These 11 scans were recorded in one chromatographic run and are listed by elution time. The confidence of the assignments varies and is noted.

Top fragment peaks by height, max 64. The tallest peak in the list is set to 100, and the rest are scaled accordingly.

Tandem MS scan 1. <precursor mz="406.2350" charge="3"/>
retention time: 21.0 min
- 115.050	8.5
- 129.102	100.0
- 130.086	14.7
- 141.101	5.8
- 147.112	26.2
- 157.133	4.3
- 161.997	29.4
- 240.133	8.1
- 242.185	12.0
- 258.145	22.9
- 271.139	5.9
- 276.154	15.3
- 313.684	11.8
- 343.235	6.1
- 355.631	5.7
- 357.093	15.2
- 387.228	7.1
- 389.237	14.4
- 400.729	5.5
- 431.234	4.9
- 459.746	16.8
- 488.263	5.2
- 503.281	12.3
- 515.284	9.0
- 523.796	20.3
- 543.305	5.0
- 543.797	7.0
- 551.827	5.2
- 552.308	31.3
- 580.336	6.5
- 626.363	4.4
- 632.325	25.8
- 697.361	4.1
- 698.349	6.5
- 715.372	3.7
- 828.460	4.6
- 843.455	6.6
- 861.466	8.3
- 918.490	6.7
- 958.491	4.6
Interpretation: LK[GG]TKENLEK
Certainty: 0.75
Other possibilities: LKTK[GG]ENLEK (confidence 0.25)
Peak assignments (best match): y1-H2O (129.102) | y1-NH3 (130.086) | y1 (147.112) | y2-H2O (258.145) | y2 (276.154) | y3 (389.237) | y7 2+ (431.234) | y4 (503.281) | y8-H2O 2+ (543.305) | y8-NH3 2+ (543.797) | y8 2+ (552.308) | y5 (632.325) | b6 (828.460) | y7-H2O (843.455) | y7 (861.466)

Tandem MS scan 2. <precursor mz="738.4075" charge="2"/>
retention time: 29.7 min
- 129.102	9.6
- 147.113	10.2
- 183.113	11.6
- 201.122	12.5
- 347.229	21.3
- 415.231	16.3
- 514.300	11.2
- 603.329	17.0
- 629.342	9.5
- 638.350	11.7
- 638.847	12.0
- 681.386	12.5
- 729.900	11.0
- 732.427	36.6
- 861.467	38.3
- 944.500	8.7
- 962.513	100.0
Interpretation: VTAK[GG]TEGGATVTVK
Certainty: 0.90
Precursor mass error: +0.9 ppm
Peak assignments: y1-H2O (129.102) | y1 (147.113) | b2-H2O (183.113) | b2 (201.122) | y3 (347.229) | int(TAK[GG]) (415.231) | b4 (514.300) | y12-H2O 2+ (629.342) | y12 2+ (638.350) | y12 2+ M+1 (638.847) | prec-NH3 2+ (729.900) | y8 (732.427) | y9 (861.467) | y10-H2O (944.500) | y10 (962.513)

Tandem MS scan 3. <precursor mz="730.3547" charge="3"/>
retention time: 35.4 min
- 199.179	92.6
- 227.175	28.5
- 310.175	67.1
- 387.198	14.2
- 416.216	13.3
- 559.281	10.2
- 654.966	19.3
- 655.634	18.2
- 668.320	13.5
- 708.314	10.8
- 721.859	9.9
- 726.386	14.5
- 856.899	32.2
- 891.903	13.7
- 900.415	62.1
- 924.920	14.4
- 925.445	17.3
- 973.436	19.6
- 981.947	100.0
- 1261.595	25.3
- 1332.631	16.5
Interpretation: LIYSGK[GG]QMNDEKTAADYK
Certainty: 0.65
Other possibilities: LIYSGKQMNDEK[GG]TAADYK (confidence 0.20)
Peak assignments (best match): a2 (199.179) | b2 (227.175) | y2 (310.175) | int(SGK[GG]) (387.198) | y16 3+ (654.966) | y6 (668.320) | y14 2+ (856.899) | y15-NH3 2+ (891.903) | y15 2+ (900.415) | y8 (925.445) | y16-NH3 2+ (973.436) | y16 2+ (981.947)

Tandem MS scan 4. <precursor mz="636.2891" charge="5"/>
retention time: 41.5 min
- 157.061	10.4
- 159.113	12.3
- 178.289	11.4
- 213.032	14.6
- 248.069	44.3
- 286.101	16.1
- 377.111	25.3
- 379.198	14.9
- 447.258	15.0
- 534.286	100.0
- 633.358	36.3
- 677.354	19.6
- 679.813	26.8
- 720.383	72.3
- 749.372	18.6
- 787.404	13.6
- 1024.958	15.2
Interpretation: SC[Carbamidomethyl]EAGYSPSYKEDKHFGYTSYSVSNSVK
Certainty: 0.60
Peak assignments: b2 (248.069) | b3 (377.111) | int(SYK) (379.198) | y4 (447.258) | y5 (534.286) | y6 (633.358) | y7 (720.383)

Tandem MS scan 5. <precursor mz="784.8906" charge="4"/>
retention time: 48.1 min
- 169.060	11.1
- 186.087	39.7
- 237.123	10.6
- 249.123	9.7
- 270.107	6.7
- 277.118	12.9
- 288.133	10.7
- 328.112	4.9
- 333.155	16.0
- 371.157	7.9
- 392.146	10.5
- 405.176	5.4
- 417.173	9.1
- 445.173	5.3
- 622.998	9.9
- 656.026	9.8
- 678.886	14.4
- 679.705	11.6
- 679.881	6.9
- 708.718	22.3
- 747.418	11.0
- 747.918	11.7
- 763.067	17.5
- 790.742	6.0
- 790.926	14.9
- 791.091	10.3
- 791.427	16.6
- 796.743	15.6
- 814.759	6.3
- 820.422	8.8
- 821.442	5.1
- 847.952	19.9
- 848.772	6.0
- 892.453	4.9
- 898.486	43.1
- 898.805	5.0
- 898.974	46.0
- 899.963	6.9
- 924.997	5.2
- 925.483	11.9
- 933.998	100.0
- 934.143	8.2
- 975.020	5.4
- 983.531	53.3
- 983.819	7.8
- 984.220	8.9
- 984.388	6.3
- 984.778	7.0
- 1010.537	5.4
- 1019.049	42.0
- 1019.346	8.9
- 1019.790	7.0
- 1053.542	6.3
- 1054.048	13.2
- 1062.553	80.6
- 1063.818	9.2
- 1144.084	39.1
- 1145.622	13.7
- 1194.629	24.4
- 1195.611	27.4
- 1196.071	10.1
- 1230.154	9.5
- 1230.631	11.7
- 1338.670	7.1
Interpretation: ANFEDTATYSAVATNSHGQVSTNAAVVVRR
Certainty: 0.99
Precursor mass error: -0.0 ppm
Peak assignments: b2-NH3 (169.060) | b2 (186.087) | int(FE-CO) (249.123) | int(FE) (277.118) | b3 (333.155) | int(FED) (392.146) | b4-NH3 (445.173) | y18 3+ (622.998) | y19 3+ (656.026) | y13 2+ (678.886) | y20 3+ (679.705) | y21 3+ (708.718) | y14 2+ (747.418) | y14 2+ M+1 (747.918) | y22 3+ (763.067) | y15 2+ (790.926) | y15 2+ M+1 (791.427) | y23 3+ (796.743) | y24 3+ (820.422) | y16 2+ (847.952) | y26 3+ (892.453) | y17 2+ (898.486) | y18-H2O 2+ (924.997) | y18-NH3 2+ (925.483) | y18 2+ (933.998) | y19-NH3 2+ (975.020) | y19 2+ (983.531) | y20-NH3 2+ (1010.537) | y20 2+ (1019.049) | y21-H2O 2+ (1053.542) | y21-NH3 2+ (1054.048) | y21 2+ (1062.553) | y22 2+ (1144.084) | y23 2+ (1194.629) | y24 2+ (1230.154)

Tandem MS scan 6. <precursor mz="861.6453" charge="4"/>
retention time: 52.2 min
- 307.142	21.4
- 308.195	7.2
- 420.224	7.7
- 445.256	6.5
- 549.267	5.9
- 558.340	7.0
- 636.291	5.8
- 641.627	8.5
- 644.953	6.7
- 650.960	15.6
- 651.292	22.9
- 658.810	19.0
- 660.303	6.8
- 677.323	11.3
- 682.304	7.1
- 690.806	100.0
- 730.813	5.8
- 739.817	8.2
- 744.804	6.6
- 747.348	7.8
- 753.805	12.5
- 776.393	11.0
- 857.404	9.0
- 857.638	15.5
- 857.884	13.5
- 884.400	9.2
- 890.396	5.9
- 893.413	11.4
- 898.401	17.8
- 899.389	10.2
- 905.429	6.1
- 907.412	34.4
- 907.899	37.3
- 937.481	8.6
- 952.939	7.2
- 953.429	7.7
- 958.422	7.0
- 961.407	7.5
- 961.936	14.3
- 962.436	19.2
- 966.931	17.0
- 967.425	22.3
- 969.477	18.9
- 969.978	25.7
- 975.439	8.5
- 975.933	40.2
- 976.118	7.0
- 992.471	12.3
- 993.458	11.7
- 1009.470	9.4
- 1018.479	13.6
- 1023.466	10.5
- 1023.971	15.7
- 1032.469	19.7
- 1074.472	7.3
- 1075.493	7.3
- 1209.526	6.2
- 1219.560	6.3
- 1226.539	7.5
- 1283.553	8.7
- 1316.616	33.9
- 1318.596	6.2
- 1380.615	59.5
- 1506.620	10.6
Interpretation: ESEKENYLSEHC[Carbamidomethyl]PPLHIPGSM[Oxidation]SEVQELC[Carbamidomethyl]K
Certainty: 0.99
Precursor mass error: +1.2 ppm
Peak assignments: y2 (307.142) | int(PPL) (308.195) | y3 (420.224) | int(PPLH) (445.256) | y4 (549.267) | int(PPLHI) (558.340) | b16 3+ (650.960) | b16 3+ M+1 (651.292) | y12-CH4SO 2+ (658.810) | y5-NH3 (660.303) | y5 (677.323) | y12-NH3 2+ (682.304) | y12 2+ (690.806) | b12-H2O 2+ (744.804) | y13 2+ (747.348) | b12 2+ (753.805) | y6 (776.393) | prec-NH3 4+ (857.404) | b15-H2O 2+ (898.401) | y7 (905.429) | b15 2+ (907.412) | b16-H2O 2+ (966.931) | b16-NH3 2+ (967.425) | y17 2+ (969.477) | y17 2+ M+1 (969.978) | b8-H2O (975.439) | b16 2+ (975.933) | y8 (992.471) | b8 (993.458) | b17-H2O 2+ (1023.466) | b17-NH3 2+ (1023.971) | b17 2+ (1032.469) | b10 (1209.526) | y11-CH4SO (1219.560) | y10 (1226.539) | y11 (1283.553) | y12-CH4SO (1316.616) | y12 (1380.615) | b12 (1506.620)

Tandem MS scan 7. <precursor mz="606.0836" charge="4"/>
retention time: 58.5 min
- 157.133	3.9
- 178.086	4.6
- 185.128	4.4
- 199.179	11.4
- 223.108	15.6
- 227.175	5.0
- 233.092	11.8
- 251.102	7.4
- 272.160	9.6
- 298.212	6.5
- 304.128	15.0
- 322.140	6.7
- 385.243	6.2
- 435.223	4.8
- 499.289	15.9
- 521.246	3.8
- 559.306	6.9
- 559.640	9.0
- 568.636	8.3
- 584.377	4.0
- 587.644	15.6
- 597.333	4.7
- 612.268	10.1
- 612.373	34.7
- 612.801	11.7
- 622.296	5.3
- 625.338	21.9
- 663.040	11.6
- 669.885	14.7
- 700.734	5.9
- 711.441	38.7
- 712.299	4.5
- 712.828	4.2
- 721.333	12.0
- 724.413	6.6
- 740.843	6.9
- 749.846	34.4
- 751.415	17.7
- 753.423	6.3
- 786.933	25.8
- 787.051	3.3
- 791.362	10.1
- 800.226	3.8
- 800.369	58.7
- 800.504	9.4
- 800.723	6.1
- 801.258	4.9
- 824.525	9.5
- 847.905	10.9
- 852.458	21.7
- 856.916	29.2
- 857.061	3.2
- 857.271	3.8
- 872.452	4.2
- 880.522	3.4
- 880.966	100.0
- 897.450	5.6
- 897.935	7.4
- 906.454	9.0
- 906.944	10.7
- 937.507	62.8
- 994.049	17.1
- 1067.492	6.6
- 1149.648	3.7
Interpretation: YSALIIGMAYGAKRYSYLKPR
Certainty: 0.99
Precursor mass error: +0.6 ppm
Peak assignments: int(AL-CO) (157.133) | int(AL) (185.128) | int(LI-CO) (199.179) | a2 (223.108) | int(LI) (227.175) | b2-H2O (233.092) | b2 (251.102) | int(SAL) (272.160) | int(ALI) (298.212) | b3-H2O (304.128) | b3 (322.140) | int(SALI) (385.243) | b4 (435.223) | y14 3+ (568.636) | y15 3+ (587.644) | y9-NH3 2+ (597.333) | y16 3+ (625.338) | y17 3+ (663.040) | y11 2+ (669.885) | y18 3+ (700.734) | y19 3+ (724.413) | y12 2+ (751.415) | y20 3+ (753.423) | y13 2+ (786.933) | y14 2+ (852.458) | y15-NH3 2+ (872.452) | y15 2+ (880.966) | y16 2+ (937.507) | y17 2+ (994.049)

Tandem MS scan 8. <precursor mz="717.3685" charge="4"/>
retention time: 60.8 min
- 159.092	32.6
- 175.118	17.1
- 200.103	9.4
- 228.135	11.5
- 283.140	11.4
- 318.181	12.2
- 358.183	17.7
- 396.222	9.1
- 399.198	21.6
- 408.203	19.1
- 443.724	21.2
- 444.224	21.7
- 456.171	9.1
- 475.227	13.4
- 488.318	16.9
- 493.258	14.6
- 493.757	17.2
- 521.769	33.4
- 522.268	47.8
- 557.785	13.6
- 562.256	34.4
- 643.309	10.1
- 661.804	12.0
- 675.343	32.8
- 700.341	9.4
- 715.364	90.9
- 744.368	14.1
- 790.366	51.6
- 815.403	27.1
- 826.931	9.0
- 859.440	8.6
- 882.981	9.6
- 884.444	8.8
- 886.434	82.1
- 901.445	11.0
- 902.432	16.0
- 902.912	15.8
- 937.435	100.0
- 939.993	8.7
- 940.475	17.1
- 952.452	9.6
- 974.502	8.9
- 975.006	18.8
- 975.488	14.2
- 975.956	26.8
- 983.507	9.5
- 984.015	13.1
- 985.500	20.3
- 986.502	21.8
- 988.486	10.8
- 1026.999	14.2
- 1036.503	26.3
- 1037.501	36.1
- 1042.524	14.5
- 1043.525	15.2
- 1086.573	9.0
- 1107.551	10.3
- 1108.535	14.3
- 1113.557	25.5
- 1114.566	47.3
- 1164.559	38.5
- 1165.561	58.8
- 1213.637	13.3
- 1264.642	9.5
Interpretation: GLFITIHDKGHIATM[Oxidation]LNSWPEDNIK
Certainty: 0.90
Precursor mass error: -1.2 ppm
Peak assignments: W immonium (159.092) | b3 (318.181) | y6 2+ (358.183) | y6 (715.364) | y14-H2O 2+ (815.403) | b16 2+ (882.981) | y7 (901.445) | b17 2+ (939.993) | b18-H2O 2+ (974.502) | b18-NH3 2+ (975.006) | b18 2+ (983.507) | b18 2+ M+1 (984.015) | y17 2+ (985.500) | y8 (988.486)
Probable second peptide in the scan: RGTGGVDTAAVGAVFDISNADR (3+), giving y1 (175.118) | y4 (475.227) | y5 (562.256) | y6 (675.343) | b8 (744.368) | b10 (886.434) | y8 (937.435) | y9 (1036.503) | b12 (1042.524) | y10 (1107.551)

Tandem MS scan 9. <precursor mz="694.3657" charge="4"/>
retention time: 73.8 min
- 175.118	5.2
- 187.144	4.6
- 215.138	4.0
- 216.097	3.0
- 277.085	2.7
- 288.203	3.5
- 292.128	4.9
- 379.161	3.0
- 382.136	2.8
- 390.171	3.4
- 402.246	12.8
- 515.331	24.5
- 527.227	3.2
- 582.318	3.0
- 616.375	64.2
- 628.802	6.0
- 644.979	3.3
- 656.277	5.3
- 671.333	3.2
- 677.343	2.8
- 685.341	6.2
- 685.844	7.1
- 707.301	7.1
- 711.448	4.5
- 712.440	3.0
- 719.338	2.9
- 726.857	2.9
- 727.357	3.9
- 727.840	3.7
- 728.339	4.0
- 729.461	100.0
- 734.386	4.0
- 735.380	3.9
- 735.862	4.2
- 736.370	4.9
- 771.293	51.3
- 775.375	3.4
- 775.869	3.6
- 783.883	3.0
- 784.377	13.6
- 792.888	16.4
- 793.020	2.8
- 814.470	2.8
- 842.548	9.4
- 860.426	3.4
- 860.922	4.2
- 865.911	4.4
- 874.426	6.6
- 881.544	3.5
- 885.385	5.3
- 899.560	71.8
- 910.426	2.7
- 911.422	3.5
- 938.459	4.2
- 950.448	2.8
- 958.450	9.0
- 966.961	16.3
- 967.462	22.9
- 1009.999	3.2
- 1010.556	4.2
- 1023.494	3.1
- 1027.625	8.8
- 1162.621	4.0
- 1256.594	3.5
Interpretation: M[Oxidation]EIHEDPKFLITNYQGILTLNIR
Certainty: 0.99
Precursor mass error: -4.9 ppm
Peak assignments: y1 (175.118) | int(IT-CO) (187.144) | int(IT) (215.138) | int(TN) (216.097) | b2 (277.085) | y2 (288.203) | int(YQ) (292.128) | int(TNY) (379.161) | int(HED) (382.136) | b3 (390.171) | y3 (402.246) | y4 (515.331) | b4 (527.227) | y5 (616.375) | b10 2+ (628.802) | b16 3+ (644.979) | b5 (656.277) | b11 2+ (685.341) | b11 2+ M+1 (685.844) | b6-CH4SO (707.301) | y6-H2O (711.448) | y6-NH3 (712.440) | b12-H2O 2+ (726.857) | b12-NH3 2+ (727.357) | y6 (729.461) | b12 2+ (735.862) | b12 2+ M+1 (736.370) | b6 (771.293) | b13-H2O 2+ (783.883) | b13-NH3 2+ (784.377) | b13 2+ (792.888) | y7 (842.548) | b14-NH3 2+ (865.911) | b14 2+ (874.426) | y8-H2O (881.544) | y8 (899.560) | b15 2+ (938.459) | b16-NH3 2+ (958.450) | b16 2+ (966.961) | b16 2+ M+1 (967.462) | b17 2+ (1023.494) | y9 (1027.625) | b10 (1256.594)

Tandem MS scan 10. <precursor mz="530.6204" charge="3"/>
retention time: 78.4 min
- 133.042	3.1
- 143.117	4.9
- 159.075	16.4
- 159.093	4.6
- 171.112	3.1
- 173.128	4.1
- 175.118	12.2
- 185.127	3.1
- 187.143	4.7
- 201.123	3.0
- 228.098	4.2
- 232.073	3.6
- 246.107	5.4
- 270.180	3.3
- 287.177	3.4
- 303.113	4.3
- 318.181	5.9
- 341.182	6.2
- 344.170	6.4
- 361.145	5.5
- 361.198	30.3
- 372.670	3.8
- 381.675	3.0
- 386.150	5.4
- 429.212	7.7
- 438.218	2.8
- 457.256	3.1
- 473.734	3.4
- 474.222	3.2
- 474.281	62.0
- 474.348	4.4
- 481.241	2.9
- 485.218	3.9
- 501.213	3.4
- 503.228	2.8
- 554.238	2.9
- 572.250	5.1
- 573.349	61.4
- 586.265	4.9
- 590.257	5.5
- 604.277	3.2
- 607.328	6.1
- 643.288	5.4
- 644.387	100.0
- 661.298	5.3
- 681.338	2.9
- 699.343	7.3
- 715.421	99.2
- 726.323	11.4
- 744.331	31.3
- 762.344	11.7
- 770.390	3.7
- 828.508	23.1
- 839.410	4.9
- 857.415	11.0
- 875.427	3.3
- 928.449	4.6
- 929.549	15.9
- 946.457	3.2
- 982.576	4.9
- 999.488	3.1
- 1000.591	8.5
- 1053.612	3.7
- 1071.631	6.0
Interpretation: SASLC[Carbamidomethyl]AATLAAVLWR
Certainty: 0.99
Precursor mass error: -0.1 ppm
Peak assignments: C(cam) immonium (133.042) | int(AV-CO) (143.117) | b2 (159.075) | W immonium (159.093) | int(AV) (171.112) | int(SL-CO) (173.128) | y1 (175.118) | int(LA) (185.127) | int(SL) (201.123) | b3-H2O (228.098) | int(C[Carbamidomethyl]A) (232.073) | b3 (246.107) | y4 2+ (287.177) | int(C[Carbamidomethyl]AA) (303.113) | b4-H2O (341.182) | y2-NH3 (344.170) | y2 (361.198) | y3-NH3 (457.256) | y3 (474.281) | b5-H2O (501.213) | b6-H2O (572.250) | y4 (573.349) | b6 (590.257) | y11-H2O 2+ (607.328) | b7-H2O (643.288) | y5 (644.387) | b7 (661.298) | y6 (715.421) | b8-H2O (744.331) | b8 (762.344) | y7 (828.508) | b9-H2O (857.415) | b9 (875.427) | b10-H2O (928.449) | y8 (929.549) | b10 (946.457) | y9-H2O (982.576) | b11-H2O (999.488) | y9 (1000.591) | y10-H2O (1053.612) | y10 (1071.631)

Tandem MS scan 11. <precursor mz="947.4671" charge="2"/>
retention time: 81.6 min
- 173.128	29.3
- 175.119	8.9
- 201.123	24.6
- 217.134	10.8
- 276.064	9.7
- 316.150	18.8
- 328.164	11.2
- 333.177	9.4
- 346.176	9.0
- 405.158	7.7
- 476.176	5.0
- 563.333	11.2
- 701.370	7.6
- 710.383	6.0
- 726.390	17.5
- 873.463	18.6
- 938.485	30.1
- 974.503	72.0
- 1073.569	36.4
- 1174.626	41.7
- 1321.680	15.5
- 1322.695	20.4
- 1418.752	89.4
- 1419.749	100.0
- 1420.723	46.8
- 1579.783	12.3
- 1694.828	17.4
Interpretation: TVDC[Carbamidomethyl]PFTVTFYGALFR
Certainty: 0.99
Precursor mass error: +3.5 ppm
Peak assignments: a2 (173.128) | y1 (175.119) | b2 (201.123) | int(DC[Carbamidomethyl]) (276.064) | b3 (316.150) | int(PFT-H2O) (328.164) | int(PFT) (346.176) | int(C[Carbamidomethyl]PF) (405.158) | b4 (476.176) | y5 (563.333) | y12-NH3 2+ (701.370) | y6 (726.390) | y7 (873.463) | y8 (974.503) | y9 (1073.569) | y10 (1174.626) | y11 (1321.680) | y12 (1418.752) | y12 M+1 (1419.749)

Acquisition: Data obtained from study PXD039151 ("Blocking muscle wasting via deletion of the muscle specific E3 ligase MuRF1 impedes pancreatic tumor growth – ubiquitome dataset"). The sample analysed here came from Mus musculus. Sample details: material: tibialis anterior muscle (pooled); extract: diGly (K-ε-GG) ubiquitin remnant peptide enrichment. Proteolysis was carried out with trypsin. Measured on Orbitrap Fusion Lumos (HCD).